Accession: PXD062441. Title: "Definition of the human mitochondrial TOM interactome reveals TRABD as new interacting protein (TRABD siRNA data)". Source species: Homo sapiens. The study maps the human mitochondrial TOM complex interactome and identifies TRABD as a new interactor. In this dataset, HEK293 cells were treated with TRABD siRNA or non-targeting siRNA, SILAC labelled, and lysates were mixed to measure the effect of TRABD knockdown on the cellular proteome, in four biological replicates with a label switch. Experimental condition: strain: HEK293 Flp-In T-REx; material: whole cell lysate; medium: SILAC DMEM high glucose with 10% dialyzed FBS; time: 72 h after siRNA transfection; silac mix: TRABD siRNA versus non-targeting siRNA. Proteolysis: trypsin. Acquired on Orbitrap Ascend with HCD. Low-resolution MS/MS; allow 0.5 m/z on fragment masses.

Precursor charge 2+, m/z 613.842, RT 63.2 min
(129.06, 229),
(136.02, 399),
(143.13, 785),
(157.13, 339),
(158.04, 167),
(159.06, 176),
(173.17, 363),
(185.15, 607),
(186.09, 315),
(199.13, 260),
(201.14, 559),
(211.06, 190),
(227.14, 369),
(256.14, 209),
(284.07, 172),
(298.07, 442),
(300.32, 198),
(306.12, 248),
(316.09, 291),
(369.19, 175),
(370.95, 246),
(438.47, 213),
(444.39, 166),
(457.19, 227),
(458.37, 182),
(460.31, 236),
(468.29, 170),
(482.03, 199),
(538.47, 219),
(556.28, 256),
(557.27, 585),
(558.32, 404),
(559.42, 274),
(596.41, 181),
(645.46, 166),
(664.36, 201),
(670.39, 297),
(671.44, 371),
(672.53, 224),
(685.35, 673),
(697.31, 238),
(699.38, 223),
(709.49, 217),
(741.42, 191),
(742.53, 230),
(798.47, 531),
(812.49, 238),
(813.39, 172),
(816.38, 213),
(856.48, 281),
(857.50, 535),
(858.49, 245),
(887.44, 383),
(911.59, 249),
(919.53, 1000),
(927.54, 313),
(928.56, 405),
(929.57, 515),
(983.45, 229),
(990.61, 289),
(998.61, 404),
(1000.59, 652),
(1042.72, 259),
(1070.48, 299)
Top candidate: DLSLLQIQMR(+10)
Confidence: 99%
Next best: none found
Mods: a heavy SILAC label on R10 | Elemental formula: C46[13C]6H93N11[15N]4O16S | Explained intensity: 25% | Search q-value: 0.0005 | Residues whose order the peaks leave open: S3-L4, I7-M9
Peak annotations:
(129.06, 229) "?",
(136.02, 399) "?",
(143.13, 785) "?",
(157.13, 339) "?",
(158.04, 167) "?",
(159.06, 176) "?",
(173.17, 363) "?",
(185.15, 607) "y1",
(186.09, 315) "?",
(199.13, 260) "?",
(201.14, 559) "a2",
(211.06, 190) "b2-H2O",
(227.14, 369) "?",
(256.14, 209) "?",
(284.07, 172) "?",
(298.07, 442) "b3-H2O or y2-H2O",
(300.32, 198) "?",
(306.12, 248) "?",
(316.09, 291) "y2 or b3",
(369.19, 175) "?",
(370.95, 246) "?",
(438.47, 213) "?",
(444.39, 166) "?",
(457.19, 227) "?",
(458.37, 182) "?",
(460.31, 236) "?",
(468.29, 170) "?",
(482.03, 199) "?",
(538.47, 219) "?",
(556.28, 256) "y9^2",
(557.27, 585) "y4",
(558.32, 404) "?",
(559.42, 274) "?",
(596.41, 181) "?",
(645.46, 166) "?",
(664.36, 201) "?",
(670.39, 297) "b6",
(671.44, 371) "?",
(672.53, 224) "?",
(685.35, 673) "y5",
(697.31, 238) "?",
(699.38, 223) "?",
(709.49, 217) "?",
(741.42, 191) "?",
(742.53, 230) "?",
(798.47, 531) "y6",
(812.49, 238) "?",
(813.39, 172) "?",
(816.38, 213) "?",
(856.48, 281) "?",
(857.50, 535) "?",
(858.49, 245) "?",
(887.44, 383) "?",
(911.59, 249) "y7 or b8",
(919.53, 1000) "?",
(927.54, 313) "?",
(928.56, 405) "?",
(929.57, 515) "?",
(983.45, 229) "?",
(990.61, 289) "?",
(998.61, 404) "y8",
(1000.59, 652) "?",
(1042.72, 259) "?",
(1070.48, 299) "?"